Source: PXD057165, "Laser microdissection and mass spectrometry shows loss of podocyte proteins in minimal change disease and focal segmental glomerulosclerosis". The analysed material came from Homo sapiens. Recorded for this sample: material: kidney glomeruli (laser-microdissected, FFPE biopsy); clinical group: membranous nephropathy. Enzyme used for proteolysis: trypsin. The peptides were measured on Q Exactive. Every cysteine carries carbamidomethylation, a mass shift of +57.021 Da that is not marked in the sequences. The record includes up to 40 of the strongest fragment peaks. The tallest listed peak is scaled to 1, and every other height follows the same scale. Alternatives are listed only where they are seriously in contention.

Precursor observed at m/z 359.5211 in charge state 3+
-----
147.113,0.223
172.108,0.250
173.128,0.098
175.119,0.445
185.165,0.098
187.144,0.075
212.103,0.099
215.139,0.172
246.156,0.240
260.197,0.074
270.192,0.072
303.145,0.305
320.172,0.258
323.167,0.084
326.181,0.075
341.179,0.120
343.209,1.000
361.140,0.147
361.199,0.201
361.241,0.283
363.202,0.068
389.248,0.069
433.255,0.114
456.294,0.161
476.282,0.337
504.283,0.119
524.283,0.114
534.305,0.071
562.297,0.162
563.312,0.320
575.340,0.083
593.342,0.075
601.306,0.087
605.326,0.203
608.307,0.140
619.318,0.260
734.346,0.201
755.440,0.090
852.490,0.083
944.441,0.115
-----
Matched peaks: y1 (175.119), y2 (246.156), y3 (343.209), y3^2+ (172.108), b2 (320.172), b3 (433.255), b4 (562.297), b5 (619.318), b6 (734.346), y3-17 (326.181), b2-17 (303.145), b5-18 (601.306), a4 (534.305), int RL (270.192)
Plausible peptides: {"YRLEGDPAR": "high, 99%"}
Share of listed intensity explained: 49%
Bonds covered: 7 of 8
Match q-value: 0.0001
Observed mass: 1075.541 Da